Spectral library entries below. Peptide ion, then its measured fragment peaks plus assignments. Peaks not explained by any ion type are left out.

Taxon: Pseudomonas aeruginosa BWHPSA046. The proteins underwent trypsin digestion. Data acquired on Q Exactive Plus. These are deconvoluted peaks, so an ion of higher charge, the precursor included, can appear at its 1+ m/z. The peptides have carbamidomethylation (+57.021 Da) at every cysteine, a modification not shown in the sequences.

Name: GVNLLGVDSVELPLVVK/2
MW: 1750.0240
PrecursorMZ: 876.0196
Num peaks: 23
129.102 17 a2+
147.112 3 y1+
157.097 8 b2+
200.140 9 int(NL-CO)
228.135 11 int(NL)
246.183 5 y2+
271.140 49 b3+
310.213 5 int(PLV)
341.218 4 int(NLL)
356.230 16 a4+
384.223 34 b4+
398.241 5 int(NLLG)
480.289 7 b5-NH3+
497.307 4 b5+
537.312 3 b6-NH3+
555.389 51 y5+
668.473 9 y6+
797.517 14 y7+
983.607 15 y9+
1098.640 30 y10+
1197.714 6 y11+
1254.732 100 y12+
1367.824 26 y13+
Posterior probability: 0.99

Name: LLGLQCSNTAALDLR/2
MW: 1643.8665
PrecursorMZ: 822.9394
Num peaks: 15
175.119 34 y1+
199.181 36 a2+
227.176 21 b2+
284.197 71 b3+
288.203 61 y2+
299.172 12 int(GLQ)
403.232 14 y3+
587.351 22 y5+
615.795 16 y11-H2O++
873.473 25 y8+
960.505 64 y9+
1120.542 100 y10+
1231.566 26 y11-NH3+
1248.598 54 y11+
1418.698 38 y13+
Posterior probability: 0.99

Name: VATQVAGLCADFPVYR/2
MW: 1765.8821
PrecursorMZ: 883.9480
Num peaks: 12
136.076 15 Imm-Y
171.112 14 b2+
175.120 17 y1+
228.134 8 int(QV)
230.114 30 int(TQ)
400.221 11 b4+
534.306 33 y4+
681.377 31 y5+
796.405 13 y6+
1027.466 28 y8+
1197.584 57 y10+
1268.606 100 y11+
Posterior probability: 0.99